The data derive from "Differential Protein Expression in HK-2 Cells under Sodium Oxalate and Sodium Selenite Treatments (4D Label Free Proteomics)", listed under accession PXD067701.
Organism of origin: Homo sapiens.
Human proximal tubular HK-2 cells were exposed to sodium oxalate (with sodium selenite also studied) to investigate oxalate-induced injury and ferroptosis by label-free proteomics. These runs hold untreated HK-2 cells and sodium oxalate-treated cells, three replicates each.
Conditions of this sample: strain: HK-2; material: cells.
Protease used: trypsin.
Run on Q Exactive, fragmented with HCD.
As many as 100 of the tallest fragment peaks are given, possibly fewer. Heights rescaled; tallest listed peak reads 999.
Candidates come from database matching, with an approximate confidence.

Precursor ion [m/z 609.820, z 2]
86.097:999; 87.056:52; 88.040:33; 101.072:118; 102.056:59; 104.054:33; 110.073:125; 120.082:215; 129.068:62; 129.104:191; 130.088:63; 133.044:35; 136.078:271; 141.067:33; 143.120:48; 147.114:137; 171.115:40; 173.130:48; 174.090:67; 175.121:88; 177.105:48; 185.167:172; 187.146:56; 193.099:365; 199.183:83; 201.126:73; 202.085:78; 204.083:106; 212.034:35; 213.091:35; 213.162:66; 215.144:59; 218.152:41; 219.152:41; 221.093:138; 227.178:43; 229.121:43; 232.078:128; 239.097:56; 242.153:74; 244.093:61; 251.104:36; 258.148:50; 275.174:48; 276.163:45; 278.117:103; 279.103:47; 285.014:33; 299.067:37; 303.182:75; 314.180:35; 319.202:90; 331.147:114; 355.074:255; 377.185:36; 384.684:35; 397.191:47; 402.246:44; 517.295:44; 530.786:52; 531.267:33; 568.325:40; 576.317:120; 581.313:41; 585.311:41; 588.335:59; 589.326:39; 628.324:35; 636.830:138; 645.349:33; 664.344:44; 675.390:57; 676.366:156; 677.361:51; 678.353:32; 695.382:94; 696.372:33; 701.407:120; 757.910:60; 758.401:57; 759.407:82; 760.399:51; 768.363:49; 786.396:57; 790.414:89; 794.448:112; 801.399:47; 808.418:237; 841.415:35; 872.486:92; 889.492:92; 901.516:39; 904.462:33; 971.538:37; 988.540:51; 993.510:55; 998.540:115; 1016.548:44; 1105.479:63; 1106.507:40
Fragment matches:
147.114,y1+ +K
218.152,y2+ +A
319.202,y3+ +T
695.382,y6+ +NYV
794.448,y7+ +V
998.540,y9+ +GF
581.313,y10++ +Y
221.093,b2+ +GY
278.117,b3+ +G
129.104,y1-H2O+
130.088,y1-NH3+
201.126,y2-NH3+
678.353,y6-NH3+
193.099,a2+
377.185,int(VNY)
87.056,Imm-N
120.082,Imm-F
136.078,Imm-Y
Match: GYGFVNYVTAK
Match confidence: 0.95
Theoretical neutral mass: 1217.6081 Da
Share of listed intensity explained: 26%
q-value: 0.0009
Protein's organism: Homo sapiens
Specificity: one end was not made by the enzyme
Residues whose order the peaks leave open: N6-V8